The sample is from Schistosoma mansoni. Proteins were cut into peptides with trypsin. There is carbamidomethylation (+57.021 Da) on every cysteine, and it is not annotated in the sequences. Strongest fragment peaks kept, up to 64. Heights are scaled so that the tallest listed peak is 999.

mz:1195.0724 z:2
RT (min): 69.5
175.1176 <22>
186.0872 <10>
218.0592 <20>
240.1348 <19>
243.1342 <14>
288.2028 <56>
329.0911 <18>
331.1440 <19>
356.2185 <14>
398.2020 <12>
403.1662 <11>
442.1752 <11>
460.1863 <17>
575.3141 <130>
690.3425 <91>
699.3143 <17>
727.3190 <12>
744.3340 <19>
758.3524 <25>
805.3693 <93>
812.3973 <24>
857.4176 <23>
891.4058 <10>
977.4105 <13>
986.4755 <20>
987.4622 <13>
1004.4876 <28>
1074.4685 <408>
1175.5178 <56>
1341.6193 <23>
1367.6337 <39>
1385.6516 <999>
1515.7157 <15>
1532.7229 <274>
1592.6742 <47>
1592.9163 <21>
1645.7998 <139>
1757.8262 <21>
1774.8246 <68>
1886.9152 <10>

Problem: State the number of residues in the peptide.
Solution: Residues: 22.

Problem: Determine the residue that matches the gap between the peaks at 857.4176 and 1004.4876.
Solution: A gap of 147.0700 fits phenylalanine (F), residue mass 147.0684.

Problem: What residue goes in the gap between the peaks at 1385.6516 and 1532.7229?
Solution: The spacing comes out at 147.0713. That corresponds to phenylalanine (F), residue mass 147.0684.

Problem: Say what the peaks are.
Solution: y1 at 175.1176, int(GQ) at 186.0872, int(GC) at 218.0592, int(LE) at 243.1342, y2 at 288.2028, int(GCL) at 331.1440, int(LEL) at 356.2185, int(CLE) at 403.1662, int(GCLE) at 460.1863, y5 at 575.3141, y6 at 690.3425, b7 at 744.3340, y14-NH3++ at 758.3524, y7 at 805.3693, b8 at 857.4176, y9 at 977.4105, b9-H2O at 986.4755, b9-NH3 at 987.4622, b9 at 1004.4876, y10 at 1074.4685, y11 at 1175.5178, y13-H2O at 1367.6337, y13 at 1385.6516, y14 at 1532.7229, y15 at 1645.7998, y16-NH3 at 1757.8262

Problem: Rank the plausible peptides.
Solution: VGQGCLELFPLTPGDDDSAELR 99%